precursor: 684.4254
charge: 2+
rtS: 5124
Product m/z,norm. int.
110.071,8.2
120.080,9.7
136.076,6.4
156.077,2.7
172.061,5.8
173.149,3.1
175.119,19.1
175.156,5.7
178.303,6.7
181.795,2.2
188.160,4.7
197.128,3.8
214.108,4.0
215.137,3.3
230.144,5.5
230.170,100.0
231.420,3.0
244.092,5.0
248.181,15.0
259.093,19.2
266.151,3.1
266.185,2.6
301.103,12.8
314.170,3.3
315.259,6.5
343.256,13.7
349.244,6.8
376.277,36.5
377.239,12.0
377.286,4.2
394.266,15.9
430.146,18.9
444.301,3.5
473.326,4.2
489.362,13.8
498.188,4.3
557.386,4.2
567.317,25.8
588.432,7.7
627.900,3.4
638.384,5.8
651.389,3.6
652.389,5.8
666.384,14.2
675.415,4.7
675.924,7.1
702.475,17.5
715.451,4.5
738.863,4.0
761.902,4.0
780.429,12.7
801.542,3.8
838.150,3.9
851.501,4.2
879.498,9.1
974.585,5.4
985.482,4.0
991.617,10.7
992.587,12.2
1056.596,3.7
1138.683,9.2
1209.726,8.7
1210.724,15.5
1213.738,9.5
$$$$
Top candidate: (tmt)-FW(kyn)VNVIK(tmt)
Estimated confidence: 80%
Alternatives: (tmt)-FW(kyn)VNVLK(tmt) (10%)
Ion assignments (best match): 120.08: Imm-F | 230.17: tag ion | 349.24: a1 | 376.28: y1 | 377.24: b1 | 489.36: y2 | 567.32: b2 | 588.43: y3 | 638.38: a3 | 666.38: b3 | 675.42: parent-H2O++ | 675.92: parent-NH3++ | 702.48: y4 | 780.43: b4 | 801.54: y5 | 851.50: a5 | 879.50: b5 | 991.62: y6 | 992.59: b6

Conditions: The study's record names Homo sapiens and Mus musculus. The sample: method: TMT isobaric labelling, high pH reversed-phase fractionation, nanoLC-MS/MS DDA; fraction: fraction 7. The proteins had been digested by trypsin. Tandem mass spectra were obtained by HCD.